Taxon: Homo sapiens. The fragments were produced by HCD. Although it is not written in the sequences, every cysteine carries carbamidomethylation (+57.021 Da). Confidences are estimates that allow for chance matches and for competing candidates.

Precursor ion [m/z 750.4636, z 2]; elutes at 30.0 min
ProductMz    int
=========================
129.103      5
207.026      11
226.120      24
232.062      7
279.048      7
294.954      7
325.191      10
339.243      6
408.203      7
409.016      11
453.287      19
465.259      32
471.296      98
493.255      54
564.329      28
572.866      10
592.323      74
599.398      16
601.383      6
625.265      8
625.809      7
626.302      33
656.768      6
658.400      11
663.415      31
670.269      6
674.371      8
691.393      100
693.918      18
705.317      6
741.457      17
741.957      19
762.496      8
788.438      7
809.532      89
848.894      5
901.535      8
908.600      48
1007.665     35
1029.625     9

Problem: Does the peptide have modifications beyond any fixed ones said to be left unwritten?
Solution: Negative.

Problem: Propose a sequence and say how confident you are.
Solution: LANGHVVPIKPQVK
Match confidence: 99%
Lower-ranked matches: none close

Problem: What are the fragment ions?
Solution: 129.103 y1-H2O, 226.120 internal PQ, 325.191 internal PQV, 339.243 internal PIK, 408.203 internal NGHV, 453.287 y4-H2O, 465.259 a5, 471.296 y4, 493.255 b5, 564.329 a6, 572.866 y10^2+, 592.323 b6, 599.398 y5, 601.383 y11^2+, 658.400 y12^2+, 674.371 b7-NH3, 691.393 b7, 693.918 y13^2+, 741.457 parent-H2O^2+, 741.957 parent-NH3^2+, 788.438 b8, 809.532 y7, 901.535 b9, 908.600 y8, 1007.665 y9, 1029.625 b10

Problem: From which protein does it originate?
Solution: Mitotic interactor and substrate of PLK1 (MISP, Q8IVT2), residues 239 to 252.

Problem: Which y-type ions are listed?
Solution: y4, y5, y7, y8, y9, y10, y11, y12 and y13.

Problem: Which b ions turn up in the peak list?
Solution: b5, b6, b7, b8, b9 and b10.

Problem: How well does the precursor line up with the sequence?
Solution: Calculated m/z: 750.4565; error: +9.5 ppm.